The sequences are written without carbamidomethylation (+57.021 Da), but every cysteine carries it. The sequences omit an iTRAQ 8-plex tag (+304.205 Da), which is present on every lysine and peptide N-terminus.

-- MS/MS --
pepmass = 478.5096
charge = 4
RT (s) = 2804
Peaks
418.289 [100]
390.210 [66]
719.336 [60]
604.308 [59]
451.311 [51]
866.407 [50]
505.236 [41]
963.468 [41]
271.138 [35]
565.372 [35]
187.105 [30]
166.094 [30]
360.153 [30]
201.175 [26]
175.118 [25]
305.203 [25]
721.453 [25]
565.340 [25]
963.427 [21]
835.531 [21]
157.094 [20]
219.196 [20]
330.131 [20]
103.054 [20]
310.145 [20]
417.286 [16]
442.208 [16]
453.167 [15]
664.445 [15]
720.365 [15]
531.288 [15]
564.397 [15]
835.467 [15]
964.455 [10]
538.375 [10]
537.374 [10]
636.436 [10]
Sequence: LFVGNLPFDVDSQR
Match probability: 99%
Elemental formula: C80[13C]7H135N22[15N]O25
Calculated mass: 1910.0205 Da
Precursor mass error: -5.8 ppm
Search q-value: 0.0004
Source protein: RRM domain-containing protein (Ahy_B01g054087, A0A445AT93)
Location: 139-152
Protein's organism: Arachis hypogaea
Fragment matches: {"157.094": "int VG", "175.118": "y1", "271.138": "int VGN", "330.131": "int DVD", "360.153": "int PFD", "390.210": "y3", "418.289": "b1", "505.236": "y4", "537.374": "a2", "565.372": "b2", "604.308": "y5", "636.436": "a3", "664.445": "b3", "719.336": "y6", "721.453": "b4", "866.407": "y7", "963.468": "y8", "964.455": "y8 M+1"}

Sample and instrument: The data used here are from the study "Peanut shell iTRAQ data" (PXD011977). Organism(s): Arachis hypogaea. Sample details: run type: fraction series; material: shell; extract: high-pH reversed-phase peptide fraction; itraq channels: mixed treatment conditions. Digested with trypsin. Analysis was carried out on TripleTOF 5600.